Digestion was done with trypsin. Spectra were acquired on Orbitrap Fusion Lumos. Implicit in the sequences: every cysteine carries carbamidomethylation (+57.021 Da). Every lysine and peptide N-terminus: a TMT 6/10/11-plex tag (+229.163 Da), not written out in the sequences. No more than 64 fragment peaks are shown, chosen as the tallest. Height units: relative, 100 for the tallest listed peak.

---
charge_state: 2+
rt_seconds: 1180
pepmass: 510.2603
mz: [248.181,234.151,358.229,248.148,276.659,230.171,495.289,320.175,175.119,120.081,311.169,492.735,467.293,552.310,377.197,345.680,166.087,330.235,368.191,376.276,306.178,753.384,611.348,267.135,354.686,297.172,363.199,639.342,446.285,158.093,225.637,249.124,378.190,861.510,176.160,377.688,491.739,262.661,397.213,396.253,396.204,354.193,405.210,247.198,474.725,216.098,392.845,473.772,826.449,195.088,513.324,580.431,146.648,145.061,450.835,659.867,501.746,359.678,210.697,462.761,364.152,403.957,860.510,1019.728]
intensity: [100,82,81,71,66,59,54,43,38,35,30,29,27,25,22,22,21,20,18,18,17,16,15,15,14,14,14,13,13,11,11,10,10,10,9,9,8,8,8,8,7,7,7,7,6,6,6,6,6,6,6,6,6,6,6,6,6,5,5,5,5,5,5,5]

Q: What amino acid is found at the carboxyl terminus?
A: The residue is phenylalanine (F).

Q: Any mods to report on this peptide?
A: Negative.

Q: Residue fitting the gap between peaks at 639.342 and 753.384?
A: Peak-to-peak difference 114.042; matches asparagine (N), residue mass 114.043.

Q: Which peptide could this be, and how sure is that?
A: QHGSNTF
Estimated probability: 0.98

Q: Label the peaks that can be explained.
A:
mz,ion
358.229,b(1)
230.171,whole tag
495.289,b(2)
320.175,b(4)++
120.081,imm. F
311.169,b(4)-H2O++
467.293,a(2)
552.310,b(3)
377.197,b(5)++
166.087,y(1)
330.235,a(1)
368.191,b(5)-H2O++
753.384,b(5)
611.348,a(4)
267.135,y(2)
639.342,b(4)
249.124,y(2)-H2O
501.746,precursor-NH3++
364.152,y(3)-NH3

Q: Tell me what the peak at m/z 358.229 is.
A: Ion: b(1). m/z: 358.229. Corresponds to the first residue (Q), charge 1+.

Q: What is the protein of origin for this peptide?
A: Myc box-dependent-interacting protein 1 (Bin1, O08539), residues 273 to 279.

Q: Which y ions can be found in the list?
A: y1 and y2.

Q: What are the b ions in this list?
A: b1, b2, b3, b4 and b5.